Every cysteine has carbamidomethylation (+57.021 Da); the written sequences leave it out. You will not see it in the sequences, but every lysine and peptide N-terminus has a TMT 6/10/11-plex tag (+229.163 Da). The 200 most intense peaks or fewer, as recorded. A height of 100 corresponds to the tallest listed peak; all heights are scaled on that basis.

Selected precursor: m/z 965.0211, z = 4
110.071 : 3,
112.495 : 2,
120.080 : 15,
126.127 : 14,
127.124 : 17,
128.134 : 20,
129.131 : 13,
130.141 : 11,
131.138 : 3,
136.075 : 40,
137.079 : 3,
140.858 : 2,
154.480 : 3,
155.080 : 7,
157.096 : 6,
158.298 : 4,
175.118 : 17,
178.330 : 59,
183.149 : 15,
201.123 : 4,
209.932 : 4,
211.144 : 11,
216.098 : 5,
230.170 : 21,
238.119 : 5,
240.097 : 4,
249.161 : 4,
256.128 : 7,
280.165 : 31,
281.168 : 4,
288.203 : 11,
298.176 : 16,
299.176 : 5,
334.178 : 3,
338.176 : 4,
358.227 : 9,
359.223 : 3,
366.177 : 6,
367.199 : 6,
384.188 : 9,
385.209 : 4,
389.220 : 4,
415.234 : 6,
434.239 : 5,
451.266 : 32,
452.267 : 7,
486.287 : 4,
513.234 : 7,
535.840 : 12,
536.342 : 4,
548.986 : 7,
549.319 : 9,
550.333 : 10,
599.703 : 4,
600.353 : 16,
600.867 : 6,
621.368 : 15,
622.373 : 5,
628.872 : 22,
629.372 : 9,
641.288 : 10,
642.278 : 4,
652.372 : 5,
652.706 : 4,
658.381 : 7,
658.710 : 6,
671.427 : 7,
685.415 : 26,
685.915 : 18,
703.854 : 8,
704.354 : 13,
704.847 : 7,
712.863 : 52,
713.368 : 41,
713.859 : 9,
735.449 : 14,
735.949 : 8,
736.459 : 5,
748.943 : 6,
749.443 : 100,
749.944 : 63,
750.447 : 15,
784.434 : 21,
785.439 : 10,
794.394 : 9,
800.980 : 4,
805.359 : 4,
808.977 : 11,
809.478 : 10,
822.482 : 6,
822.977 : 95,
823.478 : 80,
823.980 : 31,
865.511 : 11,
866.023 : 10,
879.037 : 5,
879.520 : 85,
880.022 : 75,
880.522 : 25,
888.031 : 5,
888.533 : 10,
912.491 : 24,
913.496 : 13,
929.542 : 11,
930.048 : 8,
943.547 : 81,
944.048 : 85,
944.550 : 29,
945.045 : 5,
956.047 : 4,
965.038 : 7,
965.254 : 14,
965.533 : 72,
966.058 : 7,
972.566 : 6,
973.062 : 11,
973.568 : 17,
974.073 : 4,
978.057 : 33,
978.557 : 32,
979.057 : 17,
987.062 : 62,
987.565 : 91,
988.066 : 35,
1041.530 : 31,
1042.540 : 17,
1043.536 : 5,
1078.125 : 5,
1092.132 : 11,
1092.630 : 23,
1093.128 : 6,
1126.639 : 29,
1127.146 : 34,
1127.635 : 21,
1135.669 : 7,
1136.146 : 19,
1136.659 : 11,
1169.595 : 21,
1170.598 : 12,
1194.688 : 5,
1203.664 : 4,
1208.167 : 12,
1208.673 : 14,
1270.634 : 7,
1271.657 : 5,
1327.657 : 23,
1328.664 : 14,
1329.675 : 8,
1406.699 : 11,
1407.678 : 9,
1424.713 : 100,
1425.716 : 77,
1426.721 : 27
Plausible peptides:
  QQNIKEGLQFIQSPLSYPGTQEQYAVYLR (prob. 99%)
Modifications: only the fixed ones; Formula: C170[13C]8H276N42[15N]2O51; Calculated monoisotopic mass: 3856.0565 Da; Explained intensity: 80%; Cleavages seen: 25 of 28; Precursor neutral mass: 3856.055 Da; Residues the ladder does not order: N3-K5, P14-L15
Peak assignments: 175.118 [y1 +R] | 288.203 [y2 +L] | 451.266 [y3 +Y] | 550.333 [y4 +V] | 621.368 [y5 +A] | 784.434 [y6 +Y] | 912.491 [y7 +Q] | 1041.530 [y8 +E] | 1169.595 [y9 +Q] | 1270.634 [y10 +T] | 1327.657 [y11 +G] | 1424.713 [y12 +P] | 712.863 [y12 2+] | 794.394 [y13 2+ +Y] | 358.227 [b1 +Q] | 486.287 [b2 +Q] | 535.840 [b5 2+ +NIK] | 600.353 [b6 2+ +E] | 628.872 [b7 2+ +G] | 685.415 [b8 2+ +L] | 749.443 [b9 2+ +Q] | 822.977 [b10 2+ +F] | 879.520 [b11 2+ +I] | 943.547 [b12 2+ +Q] | 987.062 [b13 2+ +S] | 1092.132 [b15 2+ +PL] | 434.239 [y3-NH3] | 1406.699 [y12-H2O] | 1407.678 [y12-NH3] | 703.854 [y12-H2O 2+] | 704.354 [y12-NH3 2+] | 978.057 [b13-H2O 2+] | 1126.639 [b16-H2O 2+] | 1208.167 [b17-H2O 2+] | 155.080 [internal-PG] | 183.149 [internal-PL-CO] | 201.123 [internal-LS] | 211.144 [internal-PL] | 216.098 [internal-QS] | 238.119 [internal-PGT-H2O] | 256.128 [internal-PGT] | 280.165 [internal-SPL-H2O] | 298.176 [internal-SPL] | 334.178 [internal-YAV] | 384.188 [internal-PGTQ] | 385.209 [internal-SPLS] | 389.220 [internal-LQF] | 641.288 [internal-PGTQEQ] | 120.080 [F immonium] | 136.075 [Y immonium] | 230.170 [whole tag] | 126.127 [reporter ion] | 127.124 [reporter ion] | 128.134 [reporter ion] | 129.131 [reporter ion] | 130.141 [reporter ion] | 131.138 [reporter ion] | 137.079 [Y immonium iso1] | 281.168 [internal-SPL-H2O iso1] | 299.176 [internal-SPL iso1] | 452.267 [y3 iso1] | 536.342 [b5 2+ iso1] | 622.373 [y5 iso1] | 629.372 [b7 2+ iso1] | 685.915 [b8 2+ iso1] | 713.368 [y12 2+ iso1] | 749.944 [b9 2+ iso1] | 750.447 [b9 2+ iso2] | 785.439 [y6 iso1] | 823.478 [b10 2+ iso1] | 823.980 [b10 2+ iso2] | 880.022 [b11 2+ iso1] | 880.522 [b11 2+ iso2] | 913.496 [y7 iso1] | 944.048 [b12 2+ iso1] | 944.550 [b12 2+ iso2] | 945.045 [b12 2+ iso3] | 978.557 [b13-H2O 2+ iso1] | 979.057 [b13-H2O 2+ iso2] | 987.565 [b13 2+ iso1] | 988.066 [b13 2+ iso2] | 1042.540 [y8 iso1] | 1043.536 [y8 iso2] | 1092.630 [b15 2+ iso1] | 1093.128 [b15 2+ iso2] | 1127.146 [b16-H2O 2+ iso1] | 1170.598 [y9 iso1] | 1208.673 [b17-H2O 2+ iso1] | 1328.664 [y11 iso1] | 1329.675 [y11 iso2] | 1425.716 [y12 iso1] | 1426.721 [y12 iso2]

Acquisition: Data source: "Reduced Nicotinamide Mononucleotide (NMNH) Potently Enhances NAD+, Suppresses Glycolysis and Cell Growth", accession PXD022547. The sample was sourced from Homo sapiens. Experimental condition: material: cultured cells. Digested with trypsin. Mass spectrometer Orbitrap Fusion Lumos, fragmentation HCD.